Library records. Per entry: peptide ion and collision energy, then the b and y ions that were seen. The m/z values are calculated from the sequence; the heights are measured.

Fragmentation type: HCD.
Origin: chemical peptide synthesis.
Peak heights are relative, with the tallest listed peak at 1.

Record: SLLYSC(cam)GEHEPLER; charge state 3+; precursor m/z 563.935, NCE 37
<peaks>
mz 175.119 intensity 0.310 y1
mz 201.123 intensity 0.690 b2
mz 304.162 intensity 0.060 y2
mz 314.207 intensity 0.080 b3
mz 390.704 intensity 0.170 y6²⁺
mz 417.246 intensity 0.030 y3
mz 455.225 intensity 0.020 y7²⁺
mz 483.736 intensity 0.120 y8²⁺
mz 514.298 intensity 1.000 y4
mz 563.751 intensity 0.310 y9²⁺
mz 607.267 intensity 0.550 y10²⁺
mz 643.341 intensity 0.310 y5
mz 688.799 intensity 0.280 y11²⁺
mz 745.341 intensity 0.090 y12²⁺
mz 780.400 intensity 0.350 y6
mz 909.442 intensity 0.060 y7
mz 966.464 intensity 0.260 y8
mz 1126.495 intensity 0.110 y9
mz 1213.527 intensity 0.170 y10
mz 1376.590 intensity 0.020 y11
</peaks>

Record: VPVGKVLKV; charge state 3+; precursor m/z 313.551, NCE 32
<peaks>
mz 118.086 intensity 0.600 y1
mz 197.128 intensity 0.770 b2
mz 229.670 intensity 0.030 y4²⁺
mz 246.181 intensity 1.000 y2
mz 293.718 intensity 0.060 y5²⁺
mz 296.197 intensity 0.060 b3
mz 322.229 intensity 0.280 y6²⁺
mz 359.265 intensity 0.680 y3
mz 371.763 intensity 0.180 y7²⁺
mz 411.284 intensity 0.260 b8²⁺
mz 420.289 intensity 0.120 y8²⁺
mz 458.334 intensity 0.290 y4
mz 481.313 intensity 0.410 b5
mz 586.429 intensity 0.070 y5
mz 643.450 intensity 0.990 y6
mz 742.519 intensity 0.330 y7
</peaks>

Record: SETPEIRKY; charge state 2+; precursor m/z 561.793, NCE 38
<peaks>
mz 182.081 intensity 0.040 y1
mz 217.082 intensity 0.840 b2
mz 310.176 intensity 0.040 y2
mz 318.130 intensity 0.080 b3
mz 354.706 intensity 0.020 y5²⁺
mz 403.232 intensity 0.590 y6²⁺
mz 453.756 intensity 0.100 y7²⁺
mz 466.277 intensity 0.080 y3
mz 579.361 intensity 0.440 y4
mz 708.404 intensity 0.300 y5
mz 805.457 intensity 1.000 y6
mz 906.504 intensity 0.200 y7
</peaks>

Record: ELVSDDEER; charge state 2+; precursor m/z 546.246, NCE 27
<peaks>
mz 175.119 intensity 0.040 y1
mz 243.134 intensity 0.300 b2
mz 304.162 intensity 0.040 y2
mz 342.202 intensity 0.040 b3
mz 375.649 intensity 0.040 y6²⁺
mz 425.183 intensity 0.120 y7²⁺
mz 429.234 intensity 0.010 b4
mz 433.204 intensity 0.070 y3
mz 548.231 intensity 0.130 y4
mz 663.258 intensity 0.230 y5
mz 750.290 intensity 1.000 y6
mz 849.358 intensity 0.440 y7
mz 962.443 intensity 0.010 y8
</peaks>

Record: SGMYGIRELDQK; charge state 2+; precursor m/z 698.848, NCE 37
<peaks>
mz 145.061 intensity 0.060 b2
mz 147.113 intensity 0.270 y1
mz 275.171 intensity 0.200 y2
mz 276.101 intensity 0.220 b3
mz 390.198 intensity 0.070 y3
mz 439.165 intensity 0.010 b4
mz 479.769 intensity 0.010 y8²⁺
mz 496.186 intensity 0.060 b5
mz 503.282 intensity 0.030 y4
mz 561.301 intensity 0.040 y9²⁺
mz 609.270 intensity 0.020 b6
mz 626.821 intensity 0.020 y10²⁺
mz 632.325 intensity 0.020 y5
mz 655.332 intensity 0.010 y11²⁺
mz 765.371 intensity 0.090 b7
mz 788.426 intensity 0.080 y6
mz 894.414 intensity 0.120 b8
mz 901.510 intensity 0.050 y7
mz 958.532 intensity 0.290 y8
mz 1007.498 intensity 0.060 b9
mz 1121.595 intensity 0.210 y9
mz 1122.525 intensity 1.000 b10
mz 1250.583 intensity 0.080 b11
mz 1252.635 intensity 0.030 y10
</peaks>

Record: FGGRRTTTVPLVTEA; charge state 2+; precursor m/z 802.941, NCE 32
<peaks>
mz 219.098 intensity 0.073 y2
mz 320.145 intensity 0.167 y3
mz 418.220 intensity 0.073 b4
mz 419.214 intensity 0.052 y4
mz 439.236 intensity 0.062 b8²⁺
mz 488.770 intensity 0.156 b9²⁺
mz 532.298 intensity 0.052 y5
mz 537.296 intensity 0.167 b10²⁺
mz 574.321 intensity 0.042 b5
mz 593.838 intensity 0.688 b11²⁺
mz 594.335 intensity 0.260 y11²⁺
mz 643.372 intensity 0.594 b12²⁺
mz 672.386 intensity 0.104 y12²⁺
mz 693.896 intensity 0.323 b13²⁺
mz 700.896 intensity 0.042 y13²⁺
mz 728.419 intensity 0.031 y7
mz 729.407 intensity 0.052 y14²⁺
mz 758.418 intensity 1.000 b14²⁺
mz 877.464 intensity 0.021 b8
mz 976.532 intensity 0.146 b9
mz 1186.669 intensity 0.052 b11
mz 1187.663 intensity 0.052 y11
mz 1285.738 intensity 0.052 b12
</peaks>

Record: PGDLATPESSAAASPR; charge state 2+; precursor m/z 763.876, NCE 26
<peaks>
mz 270.108 intensity 0.190 b3
mz 272.172 intensity 0.020 y2
mz 359.204 intensity 0.030 y3
mz 383.193 intensity 0.140 b4
mz 430.241 intensity 0.020 y4
mz 454.230 intensity 0.210 b5
mz 501.278 intensity 0.020 y5
mz 537.265 intensity 0.240 y11²⁺
mz 555.277 intensity 0.260 b6
mz 659.347 intensity 0.030 y7
mz 746.379 intensity 0.050 y8
mz 875.422 intensity 0.020 y9
mz 972.474 intensity 1.000 y10
mz 1073.522 intensity 0.340 y11
mz 1144.559 intensity 0.160 y12
mz 1168.548 intensity 0.010 b13
mz 1257.643 intensity 0.020 y13
</peaks>

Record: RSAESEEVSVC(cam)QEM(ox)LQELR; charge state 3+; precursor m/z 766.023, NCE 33
<peaks>
mz 158.092 intensity 0.010 b3²⁺
mz 175.119 intensity 0.230 y1
mz 288.203 intensity 0.310 y2
mz 315.178 intensity 0.010 b3
mz 395.172 intensity 0.070 b7²⁺
mz 417.246 intensity 0.310 y3
mz 444.220 intensity 0.110 b4
mz 444.707 intensity 0.030 b8²⁺
mz 488.223 intensity 0.100 b9²⁺
mz 531.252 intensity 0.070 b5
mz 545.304 intensity 0.290 y4
mz 611.781 intensity 0.140 y9²⁺
mz 658.388 intensity 0.260 y5
mz 660.295 intensity 0.280 b6
mz 746.323 intensity 0.050 b13²⁺
mz 789.337 intensity 1.000 b7
mz 805.424 intensity 0.220 y6
mz 888.406 intensity 0.400 b8
mz 934.466 intensity 0.280 y7
mz 975.438 intensity 0.390 b9
mz 1062.525 intensity 0.240 y8
mz 1074.506 intensity 0.420 b10
mz 1222.555 intensity 0.340 y9
mz 1234.537 intensity 0.110 b11
mz 1321.624 intensity 0.060 y10
mz 1408.656 intensity 0.060 y11
</peaks>

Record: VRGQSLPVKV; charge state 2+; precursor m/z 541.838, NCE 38
<peaks>
mz 246.181 intensity 0.441 y2
mz 256.177 intensity 0.029 b2
mz 264.648 intensity 0.029 b5²⁺
mz 321.190 intensity 0.059 b6²⁺
mz 345.250 intensity 0.015 y3
mz 369.716 intensity 0.029 b7²⁺
mz 441.257 intensity 0.029 b4
mz 442.302 intensity 0.059 y4
mz 492.303 intensity 0.103 y9²⁺
mz 528.289 intensity 0.338 b5
mz 641.373 intensity 1.000 b6
mz 738.426 intensity 0.088 b7
mz 837.494 intensity 0.544 b8
mz 965.589 intensity 0.029 b9
</peaks>

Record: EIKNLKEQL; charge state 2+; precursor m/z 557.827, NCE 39
<peaks>
mz 132.102 intensity 0.360 y1
mz 243.134 intensity 0.810 b2
mz 260.160 intensity 0.270 y2
mz 371.229 intensity 0.490 b3
mz 389.203 intensity 0.100 y3
mz 428.250 intensity 0.050 b7²⁺
mz 436.764 intensity 0.080 y7²⁺
mz 485.272 intensity 0.080 b4
mz 517.298 intensity 1.000 y4
mz 598.356 intensity 0.320 b5
mz 630.382 intensity 0.690 y5
mz 855.493 intensity 0.130 b7
</peaks>

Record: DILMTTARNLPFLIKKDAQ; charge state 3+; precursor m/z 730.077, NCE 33
<peaks>
mz 147.076 intensity 0.820 y1
mz 218.114 intensity 0.140 y2
mz 229.118 intensity 1.000 b2
mz 342.202 intensity 0.420 b3
mz 351.711 intensity 0.040 y6²⁺
mz 408.253 intensity 0.060 y7²⁺
mz 451.742 intensity 0.030 b8²⁺
mz 461.235 intensity 0.280 y4
mz 473.243 intensity 0.040 b4
mz 530.313 intensity 0.170 y9²⁺
mz 565.305 intensity 0.050 b10²⁺
mz 589.330 intensity 0.340 y5
mz 613.832 intensity 0.060 b11²⁺
mz 675.338 intensity 0.050 b6
mz 702.414 intensity 0.190 y6
mz 757.446 intensity 0.060 y13²⁺
mz 807.970 intensity 0.180 y14²⁺
mz 858.494 intensity 0.570 y15²⁺
mz 902.476 intensity 0.070 b8
mz 924.014 intensity 0.530 y16²⁺
mz 928.545 intensity 0.080 b16²⁺
mz 962.567 intensity 0.080 y8
mz 980.556 intensity 0.420 y17²⁺
mz 1016.519 intensity 0.150 b9
mz 1021.577 intensity 0.070 b18²⁺
mz 1059.620 intensity 0.170 y9
mz 1129.603 intensity 0.150 b10
mz 1226.656 intensity 0.080 b11
</peaks>

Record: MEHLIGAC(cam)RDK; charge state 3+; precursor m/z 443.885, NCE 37
<peaks>
mz 147.113 intensity 0.120 y1
mz 261.090 intensity 0.040 b2
mz 262.140 intensity 0.020 y2
mz 289.639 intensity 0.030 y4²⁺
mz 325.158 intensity 0.060 y5²⁺
mz 353.669 intensity 0.160 y6²⁺
mz 398.149 intensity 0.510 b3
mz 410.211 intensity 0.150 y7²⁺
mz 418.241 intensity 0.060 y3
mz 466.753 intensity 0.020 y8²⁺
mz 511.233 intensity 0.070 b4
mz 535.282 intensity 0.060 y9²⁺
mz 649.309 intensity 0.150 y5
mz 681.339 intensity 0.020 b6
mz 706.330 intensity 1.000 y6
mz 819.414 intensity 0.580 y7
mz 932.498 intensity 0.290 y8
</peaks>

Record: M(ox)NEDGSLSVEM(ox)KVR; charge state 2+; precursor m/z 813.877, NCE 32
<peaks>
mz 175.119 intensity 0.520 y1
mz 262.086 intensity 0.890 b2
mz 274.187 intensity 0.340 y2
mz 391.128 intensity 0.620 b3
mz 402.282 intensity 0.090 y3
mz 506.155 intensity 0.350 b4
mz 549.318 intensity 0.150 y4
mz 561.303 intensity 0.170 y10²⁺
mz 618.816 intensity 0.090 y11²⁺
mz 678.360 intensity 0.500 y5
mz 777.429 intensity 0.410 y6
mz 864.461 intensity 1.000 y7
mz 977.545 intensity 0.580 y8
mz 1064.577 intensity 0.170 y9
mz 1121.598 intensity 0.800 y10
mz 1236.625 intensity 0.630 y11
mz 1365.668 intensity 0.180 y12
</peaks>

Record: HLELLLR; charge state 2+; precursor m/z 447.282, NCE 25
<peaks>
mz 175.119 intensity 0.080 y1
mz 251.150 intensity 0.520 b2
mz 288.203 intensity 0.010 y2
mz 380.193 intensity 0.040 b3
mz 401.287 intensity 0.040 y3
mz 493.277 intensity 0.030 b4
mz 514.371 intensity 0.150 y4
mz 606.361 intensity 0.060 b5
mz 643.414 intensity 1.000 y5
mz 719.445 intensity 0.050 b6
mz 756.498 intensity 0.700 y6
</peaks>